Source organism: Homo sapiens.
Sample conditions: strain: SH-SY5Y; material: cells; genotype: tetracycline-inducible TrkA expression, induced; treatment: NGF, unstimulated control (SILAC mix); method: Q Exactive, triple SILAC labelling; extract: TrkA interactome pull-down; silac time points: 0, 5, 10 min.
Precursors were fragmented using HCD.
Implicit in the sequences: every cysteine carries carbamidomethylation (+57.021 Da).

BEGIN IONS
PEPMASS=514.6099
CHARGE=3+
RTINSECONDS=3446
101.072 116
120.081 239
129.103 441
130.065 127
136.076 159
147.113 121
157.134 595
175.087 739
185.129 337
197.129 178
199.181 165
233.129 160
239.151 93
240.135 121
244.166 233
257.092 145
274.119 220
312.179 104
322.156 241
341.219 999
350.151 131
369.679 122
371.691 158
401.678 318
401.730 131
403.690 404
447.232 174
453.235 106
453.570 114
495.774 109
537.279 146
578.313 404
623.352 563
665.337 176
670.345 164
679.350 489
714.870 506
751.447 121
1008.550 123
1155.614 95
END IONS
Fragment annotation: 147.113 [y1+]; 244.166 [y2+]; 341.219 [y3+]; 623.352 [y6+]; 312.179 [y6++]; 751.447 [y7+]; 1008.550 [y9+]; 679.350 [y11++]; 453.235 [y11+++]; 714.870 [y12++]; 185.129 [b2+]; 537.279 [b9++]; 129.103 [y1-H2O+]; 157.134 [a2+]; 322.156 [internal WY-CO]; 350.151 [internal WY]; 101.072 [imm(Q)]; 136.076 [imm(Y)]; 453.570 [y11+++ iso1]
Candidate: LAWYQ(+0.98)QKPGQPPK
Conf.: favoured
Also possible: LAWYQQ(+0.98)KPGQPPK [outside chance]
The fragments leave the site open.
From protein: Immunoglobulin kappa variable 4-1 (IGKV4-1, P06312)
Location: 59-71